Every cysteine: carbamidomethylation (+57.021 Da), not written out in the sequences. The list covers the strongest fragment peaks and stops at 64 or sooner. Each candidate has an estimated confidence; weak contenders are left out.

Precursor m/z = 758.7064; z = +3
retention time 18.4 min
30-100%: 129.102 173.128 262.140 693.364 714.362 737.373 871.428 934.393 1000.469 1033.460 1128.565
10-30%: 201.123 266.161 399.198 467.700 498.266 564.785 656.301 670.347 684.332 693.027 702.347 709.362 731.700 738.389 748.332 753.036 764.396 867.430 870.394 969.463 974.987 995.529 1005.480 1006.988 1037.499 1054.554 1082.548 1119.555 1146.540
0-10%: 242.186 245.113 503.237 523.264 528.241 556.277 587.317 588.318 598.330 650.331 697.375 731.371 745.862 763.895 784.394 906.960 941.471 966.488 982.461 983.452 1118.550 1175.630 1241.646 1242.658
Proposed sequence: TVEM[Oxidation]RDGEVIKESKQEHKD [99%]
Chemical formula: C93H156N28O36S; Calculated monoisotopic mass: 2273.0958 Da; Error: +0.7 ppm; Protein: Glial fibrillary acidic protein (GFAP, P14136); Location: 412-430; Protein's organism: Homo sapiens; Precursor neutral mass: 2273.097 Da
Ions assigned: {"262.140": "y2", "399.198": "y3", "528.241": "y4", "656.301": "y5", "784.394": "y6", "871.428": "y7", "1000.469": "y8", "1128.565": "y9", "564.785": "y9(2+)", "1241.646": "y10", "763.895": "y13(2+)", "1037.499": "y17(2+)", "201.123": "b2", "748.332": "b6", "934.393": "b8", "467.700": "b8(2+)", "1033.460": "b9", "1146.540": "b10", "702.347": "b12(2+)", "745.862": "b13(2+)", "1006.988": "b17(2+)", "245.113": "y2-17", "982.461": "y8-18", "556.277": "y9-17(2+)", "684.332": "b6-64", "870.394": "b8-64", "969.463": "b9-64", "1082.548": "b10-64", "173.128": "a2", "1118.550": "a10", "737.373": "precursor-64(3+)", "753.036": "precursor-17(3+)", "242.186": "int. IK", "266.161": "int. HK", "523.264": "int. KQEH", "764.396": "y13(2+) iso1", "1119.555": "a10 iso1", "1242.658": "y10 iso1"}

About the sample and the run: Sample origin: Homo sapiens. The sample: clinical group: histologically normal; time: adult; material: frontal cortex; extract: basic reversed-phase peptide fractionation; method: basic reversed-phase fractionation, LTQ Orbitrap Elite; fraction: 05. Spectra were acquired by HCD fragmentation.